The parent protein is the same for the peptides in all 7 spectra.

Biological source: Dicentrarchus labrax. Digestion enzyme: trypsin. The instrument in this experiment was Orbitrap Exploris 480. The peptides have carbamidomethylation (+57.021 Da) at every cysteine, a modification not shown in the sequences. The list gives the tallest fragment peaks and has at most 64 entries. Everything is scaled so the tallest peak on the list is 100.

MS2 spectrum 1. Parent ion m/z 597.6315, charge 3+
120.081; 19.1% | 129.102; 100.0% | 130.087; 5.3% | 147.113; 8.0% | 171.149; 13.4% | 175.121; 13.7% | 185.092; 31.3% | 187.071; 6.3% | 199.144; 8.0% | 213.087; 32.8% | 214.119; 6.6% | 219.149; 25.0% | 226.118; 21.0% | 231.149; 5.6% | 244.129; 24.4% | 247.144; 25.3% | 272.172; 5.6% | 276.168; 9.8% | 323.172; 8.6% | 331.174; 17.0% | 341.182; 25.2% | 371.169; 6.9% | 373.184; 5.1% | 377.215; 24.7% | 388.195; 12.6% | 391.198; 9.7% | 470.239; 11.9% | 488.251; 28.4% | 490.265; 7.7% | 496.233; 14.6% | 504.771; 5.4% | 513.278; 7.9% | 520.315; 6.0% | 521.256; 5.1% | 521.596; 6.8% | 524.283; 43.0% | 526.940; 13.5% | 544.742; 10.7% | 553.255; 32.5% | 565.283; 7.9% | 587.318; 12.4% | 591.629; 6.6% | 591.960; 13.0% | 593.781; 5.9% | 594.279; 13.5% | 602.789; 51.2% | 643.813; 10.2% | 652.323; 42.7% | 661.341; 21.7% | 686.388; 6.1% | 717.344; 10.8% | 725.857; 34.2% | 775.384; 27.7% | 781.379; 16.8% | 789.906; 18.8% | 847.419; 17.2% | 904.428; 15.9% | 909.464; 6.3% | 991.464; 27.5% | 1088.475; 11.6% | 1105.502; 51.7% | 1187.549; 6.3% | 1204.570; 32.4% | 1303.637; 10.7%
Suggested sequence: PDKFVVNSENHFTTR, probability 99%
Peaks accounted for:
120.081; 19.1% [immonium F] | 129.102; 100.0% [?] | 130.087; 5.3% [?] | 147.113; 8.0% [?] | 171.149; 13.4% [int. VV-CO] | 175.121; 13.7% [y1] | 185.092; 31.3% [a2] | 187.071; 6.3% [?] | 199.144; 8.0% [int. VV] | 213.087; 32.8% [b2] | 214.119; 6.6% [int. VN] | 219.149; 25.0% [int. FV-CO] | 226.118; 21.0% [?] | 231.149; 5.6% [?] | 244.129; 24.4% [int. DK] | 247.144; 25.3% [int. FV] | 272.172; 5.6% [?] | 276.168; 9.8% [y2] | 323.172; 8.6% [b3-H2O] | 331.174; 17.0% [y5++] | 341.182; 25.2% [b3] | 371.169; 6.9% [?] | 373.184; 5.1% [?] | 377.215; 24.7% [y3] | 388.195; 12.6% [y6++] | 391.198; 9.7% [int. DKF] | 470.239; 11.9% [b4-H2O] | 488.251; 28.4% [b4] | 490.265; 7.7% [int. DKFV] | 496.233; 14.6% [y8++] | 504.771; 5.4% [?] | 513.278; 7.9% [?] | 520.315; 6.0% [?] | 521.256; 5.1% [?] | 521.596; 6.8% [?] | 524.283; 43.0% [y4] | 526.940; 13.5% [y13+++] | 544.742; 10.7% [y9-NH3++] | 553.255; 32.5% [y9++] | 565.283; 7.9% [y14+++] | 587.318; 12.4% [b5] | 591.629; 6.6% [p-H2O+++] | 591.960; 13.0% [p-NH3+++] | 593.781; 5.9% [y10-H2O++] | 594.279; 13.5% [y10-NH3++] | 602.789; 51.2% [y10++] | 643.813; 10.2% [y11-NH3++] | 652.323; 42.7% [y11++] | 661.341; 21.7% [y5] | 686.388; 6.1% [b6] | 717.344; 10.8% [y12-NH3++] | 725.857; 34.2% [y12++] | 775.384; 27.7% [y6] | 781.379; 16.8% [?] | 789.906; 18.8% [y13++] | 847.419; 17.2% [y14++] | 904.428; 15.9% [y7] | 909.464; 6.3% [?] | 991.464; 27.5% [y8] | 1088.475; 11.6% [y9-NH3] | 1105.502; 51.7% [y9] | 1187.549; 6.3% [y10-NH3] | 1204.570; 32.4% [y10] | 1303.637; 10.7% [y11]

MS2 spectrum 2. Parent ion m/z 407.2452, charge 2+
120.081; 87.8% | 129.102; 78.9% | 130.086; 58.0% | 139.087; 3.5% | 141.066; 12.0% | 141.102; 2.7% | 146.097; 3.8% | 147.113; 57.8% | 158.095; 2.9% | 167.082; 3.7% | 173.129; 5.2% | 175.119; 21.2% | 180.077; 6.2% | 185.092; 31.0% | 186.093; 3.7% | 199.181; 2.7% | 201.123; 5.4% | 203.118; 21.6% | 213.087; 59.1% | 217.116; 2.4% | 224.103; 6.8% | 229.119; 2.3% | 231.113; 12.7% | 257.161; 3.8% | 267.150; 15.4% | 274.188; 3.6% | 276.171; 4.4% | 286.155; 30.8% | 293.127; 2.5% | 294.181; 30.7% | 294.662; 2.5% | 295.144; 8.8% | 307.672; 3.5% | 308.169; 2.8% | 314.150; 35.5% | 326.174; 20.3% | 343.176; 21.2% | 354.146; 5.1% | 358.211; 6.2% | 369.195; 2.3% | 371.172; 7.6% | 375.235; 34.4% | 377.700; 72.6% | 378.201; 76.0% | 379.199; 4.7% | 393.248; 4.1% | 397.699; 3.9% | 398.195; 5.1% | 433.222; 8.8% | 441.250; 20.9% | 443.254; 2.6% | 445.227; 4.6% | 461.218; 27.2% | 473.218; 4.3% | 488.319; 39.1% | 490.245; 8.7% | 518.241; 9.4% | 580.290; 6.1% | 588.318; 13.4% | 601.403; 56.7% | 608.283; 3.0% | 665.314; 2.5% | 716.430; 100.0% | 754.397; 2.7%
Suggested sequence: PDLITVR, probability 99%
Peaks accounted for:
120.081; 87.8% [?] | 129.102; 78.9% [?] | 130.086; 58.0% [?] | 139.087; 3.5% [?] | 141.066; 12.0% [?] | 141.102; 2.7% [?] | 146.097; 3.8% [?] | 147.113; 57.8% [?] | 158.095; 2.9% [y1-NH3] | 167.082; 3.7% [?] | 173.129; 5.2% [?] | 175.119; 21.2% [y1] | 180.077; 6.2% [?] | 185.092; 31.0% [a2] | 186.093; 3.7% [?] | 199.181; 2.7% [?] | 201.123; 5.4% [?] | 203.118; 21.6% [?] | 213.087; 59.1% [b2] | 217.116; 2.4% [?] | 224.103; 6.8% [?] | 229.119; 2.3% [?] | 231.113; 12.7% [?] | 257.161; 3.8% [y2-NH3] | 267.150; 15.4% [?] | 274.188; 3.6% [y2] | 276.171; 4.4% [?] | 286.155; 30.8% [?] | 293.127; 2.5% [?] | 294.181; 30.7% [?] | 294.662; 2.5% [?] | 295.144; 8.8% [?] | 307.672; 3.5% [?] | 308.169; 2.8% [?] | 314.150; 35.5% [?] | 326.174; 20.3% [b3] | 343.176; 21.2% [?] | 354.146; 5.1% [?] | 358.211; 6.2% [y3-NH3] | 369.195; 2.3% [?] | 371.172; 7.6% [?] | 375.235; 34.4% [y3] | 377.700; 72.6% [?] | 378.201; 76.0% [?] | 379.199; 4.7% [?] | 393.248; 4.1% [?] | 397.699; 3.9% [?] | 398.195; 5.1% [?] | 433.222; 8.8% [?] | 441.250; 20.9% [?] | 443.254; 2.6% [?] | 445.227; 4.6% [?] | 461.218; 27.2% [?] | 473.218; 4.3% [?] | 488.319; 39.1% [y4] | 490.245; 8.7% [?] | 518.241; 9.4% [?] | 580.290; 6.1% [?] | 588.318; 13.4% [?] | 601.403; 56.7% [y5] | 608.283; 3.0% [?] | 665.314; 2.5% [?] | 716.430; 100.0% [y6] | 754.397; 2.7% [?]

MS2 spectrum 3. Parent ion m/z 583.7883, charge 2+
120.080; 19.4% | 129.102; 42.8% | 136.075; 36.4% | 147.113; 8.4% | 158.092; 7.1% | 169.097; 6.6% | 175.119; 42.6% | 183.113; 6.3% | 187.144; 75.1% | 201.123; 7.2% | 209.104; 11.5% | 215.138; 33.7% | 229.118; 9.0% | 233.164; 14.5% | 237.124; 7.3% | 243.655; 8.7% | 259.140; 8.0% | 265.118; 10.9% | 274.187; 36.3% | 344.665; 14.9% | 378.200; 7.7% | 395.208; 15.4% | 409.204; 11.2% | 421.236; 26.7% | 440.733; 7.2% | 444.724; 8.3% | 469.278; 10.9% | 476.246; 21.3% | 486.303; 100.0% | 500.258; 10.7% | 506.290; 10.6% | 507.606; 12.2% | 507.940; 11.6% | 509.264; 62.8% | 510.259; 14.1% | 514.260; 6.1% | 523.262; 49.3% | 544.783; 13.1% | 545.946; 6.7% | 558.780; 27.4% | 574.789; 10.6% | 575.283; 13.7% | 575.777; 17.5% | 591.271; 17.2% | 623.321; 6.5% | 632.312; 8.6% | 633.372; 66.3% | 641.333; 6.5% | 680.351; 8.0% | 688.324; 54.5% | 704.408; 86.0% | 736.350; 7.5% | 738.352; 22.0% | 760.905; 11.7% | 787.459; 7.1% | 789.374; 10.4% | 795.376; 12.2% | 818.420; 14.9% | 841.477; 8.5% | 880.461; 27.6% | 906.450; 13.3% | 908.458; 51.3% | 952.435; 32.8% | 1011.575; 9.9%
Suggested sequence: TLYTPN(deam)SDVR, probability 99%
Peaks accounted for:
120.080; 19.4% [?] | 129.102; 42.8% [?] | 136.075; 36.4% [immonium Y] | 147.113; 8.4% [?] | 158.092; 7.1% [y1-NH3] | 169.097; 6.6% [?] | 175.119; 42.6% [y1] | 183.113; 6.3% [?] | 187.144; 75.1% [a2] | 201.123; 7.2% [?] | 209.104; 11.5% [?] | 215.138; 33.7% [b2] | 229.118; 9.0% [?] | 233.164; 14.5% [?] | 237.124; 7.3% [?] | 243.655; 8.7% [?] | 259.140; 8.0% [?] | 265.118; 10.9% [?] | 274.187; 36.3% [y2] | 344.665; 14.9% [y6++] | 378.200; 7.7% [b3] | 395.208; 15.4% [?] | 409.204; 11.2% [?] | 421.236; 26.7% [?] | 440.733; 7.2% [?] | 444.724; 8.3% [?] | 469.278; 10.9% [?] | 476.246; 21.3% [y4] | 486.303; 100.0% [?] | 500.258; 10.7% [?] | 506.290; 10.6% [?] | 507.606; 12.2% [?] | 507.940; 11.6% [?] | 509.264; 62.8% [?] | 510.259; 14.1% [?] | 514.260; 6.1% [?] | 523.262; 49.3% [?] | 544.783; 13.1% [?] | 545.946; 6.7% [?] | 558.780; 27.4% [?] | 574.789; 10.6% [?] | 575.283; 13.7% [?] | 575.777; 17.5% [?] | 591.271; 17.2% [y5] | 623.321; 6.5% [?] | 632.312; 8.6% [?] | 633.372; 66.3% [?] | 641.333; 6.5% [?] | 680.351; 8.0% [?] | 688.324; 54.5% [y6] | 704.408; 86.0% [?] | 736.350; 7.5% [?] | 738.352; 22.0% [?] | 760.905; 11.7% [?] | 787.459; 7.1% [?] | 789.374; 10.4% [y7] | 795.376; 12.2% [?] | 818.420; 14.9% [?] | 841.477; 8.5% [?] | 880.461; 27.6% [?] | 906.450; 13.3% [?] | 908.458; 51.3% [?] | 952.435; 32.8% [y8] | 1011.575; 9.9% [?]

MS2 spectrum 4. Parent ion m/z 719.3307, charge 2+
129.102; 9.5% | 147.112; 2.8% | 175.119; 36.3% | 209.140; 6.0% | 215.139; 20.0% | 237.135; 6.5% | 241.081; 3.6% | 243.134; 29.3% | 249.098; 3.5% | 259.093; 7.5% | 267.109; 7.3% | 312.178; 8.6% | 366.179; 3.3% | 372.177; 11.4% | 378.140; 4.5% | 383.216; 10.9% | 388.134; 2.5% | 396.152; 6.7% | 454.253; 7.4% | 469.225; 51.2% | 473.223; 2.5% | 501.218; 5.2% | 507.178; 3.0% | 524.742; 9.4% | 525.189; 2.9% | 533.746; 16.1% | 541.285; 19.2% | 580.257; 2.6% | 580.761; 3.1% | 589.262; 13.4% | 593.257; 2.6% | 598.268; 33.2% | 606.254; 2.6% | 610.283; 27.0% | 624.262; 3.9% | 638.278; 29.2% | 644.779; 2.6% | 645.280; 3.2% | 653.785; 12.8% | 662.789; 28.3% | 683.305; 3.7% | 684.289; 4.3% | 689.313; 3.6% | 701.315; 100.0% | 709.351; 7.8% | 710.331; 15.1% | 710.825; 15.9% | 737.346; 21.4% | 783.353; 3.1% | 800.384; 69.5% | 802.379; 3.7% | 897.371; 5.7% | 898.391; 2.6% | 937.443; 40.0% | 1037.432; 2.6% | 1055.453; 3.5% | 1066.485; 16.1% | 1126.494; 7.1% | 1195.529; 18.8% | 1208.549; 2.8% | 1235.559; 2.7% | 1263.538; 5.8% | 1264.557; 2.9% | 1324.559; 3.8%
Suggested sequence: IEEEHVCSAAHR, probability 99%
Peaks accounted for:
129.102; 9.5% [?] | 147.112; 2.8% [?] | 175.119; 36.3% [y1] | 209.140; 6.0% [int. HV-CO] | 215.139; 20.0% [a2] | 237.135; 6.5% [int. HV] | 241.081; 3.6% [int. EE-H2O] | 243.134; 29.3% [b2] | 249.098; 3.5% [int. EH-H2O] | 259.093; 7.5% [int. EE] | 267.109; 7.3% [int. EH] | 312.178; 8.6% [y2] | 366.179; 3.3% [int. EHV] | 372.177; 11.4% [b3] | 378.140; 4.5% [int. EEH-H2O] | 383.216; 10.9% [y3] | 388.134; 2.5% [int. EEE] | 396.152; 6.7% [int. EEH] | 454.253; 7.4% [y4] | 469.225; 51.2% [y8++] | 473.223; 2.5% [a4] | 501.218; 5.2% [b4] | 507.178; 3.0% [?] | 524.742; 9.4% [y9-H2O++] | 525.189; 2.9% [?] | 533.746; 16.1% [y9++] | 541.285; 19.2% [y5] | 580.257; 2.6% [?] | 580.761; 3.1% [?] | 589.262; 13.4% [y10-H2O++] | 593.257; 2.6% [?] | 598.268; 33.2% [y10++] | 606.254; 2.6% [?] | 610.283; 27.0% [a5] | 624.262; 3.9% [?] | 638.278; 29.2% [b5] | 644.779; 2.6% [?] | 645.280; 3.2% [?] | 653.785; 12.8% [y11-H2O++] | 662.789; 28.3% [y11++] | 683.305; 3.7% [y6-H2O] | 684.289; 4.3% [y6-NH3] | 689.313; 3.6% [?] | 701.315; 100.0% [y6] | 709.351; 7.8% [a6] | 710.331; 15.1% [p-H2O++] | 710.825; 15.9% [p-NH3++] | 737.346; 21.4% [b6] | 783.353; 3.1% [y7-NH3] | 800.384; 69.5% [y7] | 802.379; 3.7% [?] | 897.371; 5.7% [b7] | 898.391; 2.6% [?] | 937.443; 40.0% [y8] | 1037.432; 2.6% [b9-H2O] | 1055.453; 3.5% [b9] | 1066.485; 16.1% [y9] | 1126.494; 7.1% [b10] | 1195.529; 18.8% [y10] | 1208.549; 2.8% [?] | 1235.559; 2.7% [?] | 1263.538; 5.8% [b11] | 1264.557; 2.9% [?] | 1324.559; 3.8% [y11]

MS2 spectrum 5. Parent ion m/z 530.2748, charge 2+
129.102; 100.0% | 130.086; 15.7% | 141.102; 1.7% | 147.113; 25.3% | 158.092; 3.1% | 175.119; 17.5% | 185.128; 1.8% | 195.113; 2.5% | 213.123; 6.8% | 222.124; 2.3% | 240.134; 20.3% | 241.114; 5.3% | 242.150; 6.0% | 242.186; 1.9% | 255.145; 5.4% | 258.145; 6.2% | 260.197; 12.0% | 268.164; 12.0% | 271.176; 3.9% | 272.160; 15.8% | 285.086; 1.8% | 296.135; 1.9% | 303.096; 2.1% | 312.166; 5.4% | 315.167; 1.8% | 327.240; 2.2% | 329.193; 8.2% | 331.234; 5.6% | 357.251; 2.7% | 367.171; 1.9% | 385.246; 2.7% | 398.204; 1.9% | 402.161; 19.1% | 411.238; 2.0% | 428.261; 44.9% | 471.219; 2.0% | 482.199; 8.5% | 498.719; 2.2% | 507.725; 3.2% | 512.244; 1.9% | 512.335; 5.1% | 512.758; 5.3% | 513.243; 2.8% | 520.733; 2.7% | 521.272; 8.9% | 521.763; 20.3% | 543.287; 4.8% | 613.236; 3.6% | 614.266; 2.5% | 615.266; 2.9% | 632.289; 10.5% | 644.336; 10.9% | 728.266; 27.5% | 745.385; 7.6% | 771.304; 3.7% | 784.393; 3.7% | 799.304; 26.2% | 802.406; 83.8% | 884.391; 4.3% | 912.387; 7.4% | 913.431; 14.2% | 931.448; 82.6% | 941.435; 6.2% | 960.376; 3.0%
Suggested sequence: KEGTTDVGPR, probability 99%
Peaks accounted for:
129.102; 100.0% [?] | 130.086; 15.7% [?] | 141.102; 1.7% [?] | 147.113; 25.3% [?] | 158.092; 3.1% [y1-NH3] | 175.119; 17.5% [y1] | 185.128; 1.8% [?] | 195.113; 2.5% [?] | 213.123; 6.8% [?] | 222.124; 2.3% [?] | 240.134; 20.3% [b2-H2O] | 241.114; 5.3% [?] | 242.150; 6.0% [?] | 242.186; 1.9% [?] | 255.145; 5.4% [y2-NH3] | 258.145; 6.2% [b2] | 260.197; 12.0% [?] | 268.164; 12.0% [?] | 271.176; 3.9% [?] | 272.160; 15.8% [?] | 285.086; 1.8% [?] | 296.135; 1.9% [?] | 303.096; 2.1% [?] | 312.166; 5.4% [y3-NH3] | 315.167; 1.8% [b3] | 327.240; 2.2% [?] | 329.193; 8.2% [y3] | 331.234; 5.6% [?] | 357.251; 2.7% [?] | 367.171; 1.9% [?] | 385.246; 2.7% [?] | 398.204; 1.9% [b4-H2O] | 402.161; 19.1% [?] | 411.238; 2.0% [y4-NH3] | 428.261; 44.9% [y4] | 471.219; 2.0% [?] | 482.199; 8.5% [?] | 498.719; 2.2% [?] | 507.725; 3.2% [?] | 512.244; 1.9% [?] | 512.335; 5.1% [?] | 512.758; 5.3% [?] | 513.243; 2.8% [?] | 520.733; 2.7% [?] | 521.272; 8.9% [p-H2O++] | 521.763; 20.3% [p-NH3++] | 543.287; 4.8% [y5] | 613.236; 3.6% [?] | 614.266; 2.5% [?] | 615.266; 2.9% [b6-NH3] | 632.289; 10.5% [b6] | 644.336; 10.9% [y6] | 728.266; 27.5% [?] | 745.385; 7.6% [y7] | 771.304; 3.7% [?] | 784.393; 3.7% [y8-H2O] | 799.304; 26.2% [?] | 802.406; 83.8% [y8] | 884.391; 4.3% [?] | 912.387; 7.4% [?] | 913.431; 14.2% [y9-H2O] | 931.448; 82.6% [y9] | 941.435; 6.2% [?] | 960.376; 3.0% [?]

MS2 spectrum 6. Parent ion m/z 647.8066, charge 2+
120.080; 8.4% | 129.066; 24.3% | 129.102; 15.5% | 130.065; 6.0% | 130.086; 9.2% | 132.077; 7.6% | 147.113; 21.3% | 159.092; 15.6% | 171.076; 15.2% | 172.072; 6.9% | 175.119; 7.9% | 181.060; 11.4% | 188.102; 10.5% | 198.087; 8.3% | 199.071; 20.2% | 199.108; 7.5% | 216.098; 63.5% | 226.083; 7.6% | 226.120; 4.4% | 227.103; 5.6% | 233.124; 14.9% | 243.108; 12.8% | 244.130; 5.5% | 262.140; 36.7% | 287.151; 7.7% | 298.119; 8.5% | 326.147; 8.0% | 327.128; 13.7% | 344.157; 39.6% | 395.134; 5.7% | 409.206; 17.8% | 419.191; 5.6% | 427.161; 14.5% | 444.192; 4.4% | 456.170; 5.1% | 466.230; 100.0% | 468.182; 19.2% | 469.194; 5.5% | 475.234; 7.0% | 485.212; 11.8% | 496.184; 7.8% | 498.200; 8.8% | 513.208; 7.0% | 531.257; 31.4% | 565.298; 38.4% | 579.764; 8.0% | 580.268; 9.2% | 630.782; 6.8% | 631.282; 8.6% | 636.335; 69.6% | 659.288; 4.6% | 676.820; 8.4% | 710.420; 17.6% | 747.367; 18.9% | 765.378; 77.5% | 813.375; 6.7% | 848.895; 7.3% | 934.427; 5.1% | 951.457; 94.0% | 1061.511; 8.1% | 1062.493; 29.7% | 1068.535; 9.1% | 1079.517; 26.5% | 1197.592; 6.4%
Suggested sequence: TNQWEAVGFDK, probability 99%
Peaks accounted for:
120.080; 8.4% [immonium F] | 129.066; 24.3% [?] | 129.102; 15.5% [y1-H2O] | 130.065; 6.0% [?] | 130.086; 9.2% [y1-NH3] | 132.077; 7.6% [?] | 147.113; 21.3% [y1] | 159.092; 15.6% [immonium W] | 171.076; 15.2% [?] | 172.072; 6.9% [?] | 175.119; 7.9% [?] | 181.060; 11.4% [?] | 188.102; 10.5% [a2] | 198.087; 8.3% [b2-H2O] | 199.071; 20.2% [b2-NH3] | 199.108; 7.5% [?] | 216.098; 63.5% [b2] | 226.083; 7.6% [?] | 226.120; 4.4% [?] | 227.103; 5.6% [?] | 233.124; 14.9% [?] | 243.108; 12.8% [int. NQ] | 244.130; 5.5% [y2-H2O] | 262.140; 36.7% [y2] | 287.151; 7.7% [?] | 298.119; 8.5% [?] | 326.147; 8.0% [b3-H2O] | 327.128; 13.7% [b3-NH3] | 344.157; 39.6% [b3] | 395.134; 5.7% [?] | 409.206; 17.8% [y3] | 419.191; 5.6% [int. VGFD] | 427.161; 14.5% [?] | 444.192; 4.4% [?] | 456.170; 5.1% [?] | 466.230; 100.0% [y4] | 468.182; 19.2% [?] | 469.194; 5.5% [?] | 475.234; 7.0% [?] | 485.212; 11.8% [?] | 496.184; 7.8% [?] | 498.200; 8.8% [?] | 513.208; 7.0% [b4-NH3] | 531.257; 31.4% [y9-H2O++] | 565.298; 38.4% [y5] | 579.764; 8.0% [?] | 580.268; 9.2% [?] | 630.782; 6.8% [?] | 631.282; 8.6% [?] | 636.335; 69.6% [y6] | 659.288; 4.6% [?] | 676.820; 8.4% [?] | 710.420; 17.6% [?] | 747.367; 18.9% [y7-H2O] | 765.378; 77.5% [y7] | 813.375; 6.7% [?] | 848.895; 7.3% [?] | 934.427; 5.1% [y8-NH3] | 951.457; 94.0% [y8] | 1061.511; 8.1% [y9-H2O] | 1062.493; 29.7% [y9-NH3] | 1068.535; 9.1% [?] | 1079.517; 26.5% [y9] | 1197.592; 6.4% [?]

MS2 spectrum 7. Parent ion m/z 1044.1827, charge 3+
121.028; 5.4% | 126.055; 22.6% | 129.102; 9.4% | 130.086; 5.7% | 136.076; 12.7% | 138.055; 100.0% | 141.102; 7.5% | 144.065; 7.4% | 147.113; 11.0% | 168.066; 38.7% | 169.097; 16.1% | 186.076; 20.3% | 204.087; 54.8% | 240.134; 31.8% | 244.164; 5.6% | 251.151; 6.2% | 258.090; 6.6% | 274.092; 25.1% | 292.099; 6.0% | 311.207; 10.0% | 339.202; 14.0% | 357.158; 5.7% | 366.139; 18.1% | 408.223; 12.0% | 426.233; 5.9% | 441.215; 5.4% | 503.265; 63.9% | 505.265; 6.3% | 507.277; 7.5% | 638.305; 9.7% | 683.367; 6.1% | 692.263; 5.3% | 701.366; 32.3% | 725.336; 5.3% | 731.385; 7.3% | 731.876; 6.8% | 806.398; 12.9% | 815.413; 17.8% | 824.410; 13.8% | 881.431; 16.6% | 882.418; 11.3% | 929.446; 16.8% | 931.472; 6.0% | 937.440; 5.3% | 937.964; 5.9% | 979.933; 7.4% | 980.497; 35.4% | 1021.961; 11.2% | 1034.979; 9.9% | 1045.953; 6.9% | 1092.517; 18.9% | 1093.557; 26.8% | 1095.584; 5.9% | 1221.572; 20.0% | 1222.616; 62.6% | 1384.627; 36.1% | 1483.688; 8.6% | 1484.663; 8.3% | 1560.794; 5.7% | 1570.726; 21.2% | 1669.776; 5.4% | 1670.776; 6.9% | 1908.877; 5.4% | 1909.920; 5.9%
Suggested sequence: IHQQMSVGVLQ(deam)PAAVSVYEYNNPTPCVK, probability 98%
Peaks accounted for:
121.028; 5.4% [?] | 126.055; 22.6% [?] | 129.102; 9.4% [y1-H2O] | 130.086; 5.7% [y1-NH3] | 136.076; 12.7% [immonium Y] | 138.055; 100.0% [?] | 141.102; 7.5% [int. PA-CO] | 144.065; 7.4% [?] | 147.113; 11.0% [y1] | 168.066; 38.7% [?] | 169.097; 16.1% [int. PA] | 186.076; 20.3% [?] | 204.087; 54.8% [?] | 240.134; 31.8% [int. PAA] | 244.164; 5.6% [?] | 251.151; 6.2% [b2] | 258.090; 6.6% [int. PC] | 274.092; 25.1% [?] | 292.099; 6.0% [?] | 311.207; 10.0% [?] | 339.202; 14.0% [int. PAAV] | 357.158; 5.7% [int. PCV] | 366.139; 18.1% [?] | 408.223; 12.0% [?] | 426.233; 5.9% [int. PAAVS] | 441.215; 5.4% [b8++] | 503.265; 63.9% [y4] | 505.265; 6.3% [?] | 507.277; 7.5% [b4] | 638.305; 9.7% [b5] | 683.367; 6.1% [y6-H2O] | 692.263; 5.3% [?] | 701.366; 32.3% [y6] | 725.336; 5.3% [b6] | 731.385; 7.3% [b14++] | 731.876; 6.8% [?] | 806.398; 12.9% [b7-H2O] | 815.413; 17.8% [y7] | 824.410; 13.8% [b7] | 881.431; 16.6% [b8] | 882.418; 11.3% [?] | 929.446; 16.8% [y8] | 931.472; 6.0% [?] | 937.440; 5.3% [?] | 937.964; 5.9% [?] | 979.933; 7.4% [?] | 980.497; 35.4% [b9] | 1021.961; 11.2% [?] | 1034.979; 9.9% [?] | 1045.953; 6.9% [?] | 1092.517; 18.9% [y9] | 1093.557; 26.8% [?] | 1095.584; 5.9% [?] | 1221.572; 20.0% [y10] | 1222.616; 62.6% [b11] | 1384.627; 36.1% [y11] | 1483.688; 8.6% [y12] | 1484.663; 8.3% [?] | 1560.794; 5.7% [b15] | 1570.726; 21.2% [y13] | 1669.776; 5.4% [y14] | 1670.776; 6.9% [y14 isotope] | 1908.877; 5.4% [?] | 1909.920; 5.9% [?]

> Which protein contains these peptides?
Complement C3 (LOC127354389, A0A8C4HN87).